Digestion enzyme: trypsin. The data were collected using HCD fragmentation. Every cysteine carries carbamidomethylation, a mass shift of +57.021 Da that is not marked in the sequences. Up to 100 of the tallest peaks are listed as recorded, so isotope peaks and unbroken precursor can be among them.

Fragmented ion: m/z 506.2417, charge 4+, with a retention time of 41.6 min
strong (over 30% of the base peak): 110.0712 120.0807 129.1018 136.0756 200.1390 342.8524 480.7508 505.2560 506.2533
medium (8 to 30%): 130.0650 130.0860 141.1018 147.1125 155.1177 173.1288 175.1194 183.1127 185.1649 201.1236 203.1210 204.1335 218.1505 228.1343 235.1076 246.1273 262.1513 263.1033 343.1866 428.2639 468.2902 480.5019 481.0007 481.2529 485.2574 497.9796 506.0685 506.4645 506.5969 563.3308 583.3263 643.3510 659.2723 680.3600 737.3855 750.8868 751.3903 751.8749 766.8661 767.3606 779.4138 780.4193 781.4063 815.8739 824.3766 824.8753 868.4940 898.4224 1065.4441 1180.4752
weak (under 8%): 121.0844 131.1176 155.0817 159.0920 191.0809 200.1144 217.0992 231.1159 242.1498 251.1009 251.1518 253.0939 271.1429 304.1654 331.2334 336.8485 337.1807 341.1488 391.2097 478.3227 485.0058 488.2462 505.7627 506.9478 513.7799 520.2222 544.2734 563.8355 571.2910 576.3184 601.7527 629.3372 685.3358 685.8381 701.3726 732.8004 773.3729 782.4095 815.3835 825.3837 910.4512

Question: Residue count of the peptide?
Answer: Residue count: 16.

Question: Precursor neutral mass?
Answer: First m/z − 1.00728, then × 4: 2020.938 Da.

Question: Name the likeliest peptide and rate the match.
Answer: NIFDYCRENNIDHIAK (almost certain)

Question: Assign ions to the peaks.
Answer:
147.1125 y1
218.1505 y2
331.2334 y3
468.2902 y4
583.3263 y5
685.3358 y11^2
766.8661 y12^2
824.3766 y13^2
228.1343 b2
129.1018 y1-18
130.0860 y1-17
201.1236 y2-17
815.3835 y13-18^2
815.8739 y13-17^2
200.1390 a2
110.0712 immonium H
120.0807 immonium F
136.0756 immonium Y
121.0844 immonium F 13C
685.8381 y11^2 13C
824.8753 y13^2 13C
825.3837 y13^2 13C2